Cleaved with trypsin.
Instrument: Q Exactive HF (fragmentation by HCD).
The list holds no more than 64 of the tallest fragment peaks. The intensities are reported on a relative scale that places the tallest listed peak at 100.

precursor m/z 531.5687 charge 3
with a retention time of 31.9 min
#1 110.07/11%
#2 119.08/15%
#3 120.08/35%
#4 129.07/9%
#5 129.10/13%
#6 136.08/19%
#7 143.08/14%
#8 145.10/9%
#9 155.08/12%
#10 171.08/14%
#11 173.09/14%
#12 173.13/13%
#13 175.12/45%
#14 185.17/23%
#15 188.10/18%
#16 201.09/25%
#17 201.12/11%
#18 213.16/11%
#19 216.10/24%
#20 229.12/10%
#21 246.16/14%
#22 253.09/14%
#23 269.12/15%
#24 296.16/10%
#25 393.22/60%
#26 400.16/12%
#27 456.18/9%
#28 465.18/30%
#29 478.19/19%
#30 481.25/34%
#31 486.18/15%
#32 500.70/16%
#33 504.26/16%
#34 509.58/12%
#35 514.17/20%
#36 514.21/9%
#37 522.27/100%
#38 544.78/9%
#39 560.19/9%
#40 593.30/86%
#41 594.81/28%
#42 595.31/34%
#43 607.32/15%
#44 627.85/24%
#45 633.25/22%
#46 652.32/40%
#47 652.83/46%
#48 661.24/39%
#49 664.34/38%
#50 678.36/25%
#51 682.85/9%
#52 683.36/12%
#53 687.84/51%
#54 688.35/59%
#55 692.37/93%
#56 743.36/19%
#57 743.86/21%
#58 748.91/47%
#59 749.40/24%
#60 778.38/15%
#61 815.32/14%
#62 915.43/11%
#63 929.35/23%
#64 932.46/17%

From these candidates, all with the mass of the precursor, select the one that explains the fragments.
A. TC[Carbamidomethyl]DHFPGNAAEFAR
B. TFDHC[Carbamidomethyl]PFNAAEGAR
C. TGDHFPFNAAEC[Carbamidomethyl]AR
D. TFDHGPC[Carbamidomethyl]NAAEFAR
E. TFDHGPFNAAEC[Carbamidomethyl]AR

TC[Carbamidomethyl]DHFPGNAAEFAR, candidate A. b and y ions that find a matching peak: 14 for A, 5 for B, 2 for C, 11 for D and 2 for E.

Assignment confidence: 0.99
Peaks accounted for:
| m/z | ion |
|---|---|
| 522.27 | y4 |
| 593.30 | y5 |
| 393.22 | y3 |
| 175.12 | y1 |
| 661.24 | b5 |
| 664.34 | y6 |
| 120.08 | immonium F |
| 465.18 | b8 2+ |
| 929.35 | b8 |
| 633.25 | a5 |
| 514.17 | b4 |
| 932.46 | y9 |
| 500.70 | b9 2+ |
| 504.26 | y4-H2O |
| 778.38 | y7 |
| 269.12 | internal PGN |
| 486.18 | a4 |
| 815.32 | b7 |
| 246.16 | y2 |
| 400.16 | internal DHF |
| 915.43 | y9-NH3 |
| 110.07 | immonium H |
| 456.18 | b8-H2O 2+ |
| 560.19 | internal C[Carbamidomethyl]DHF |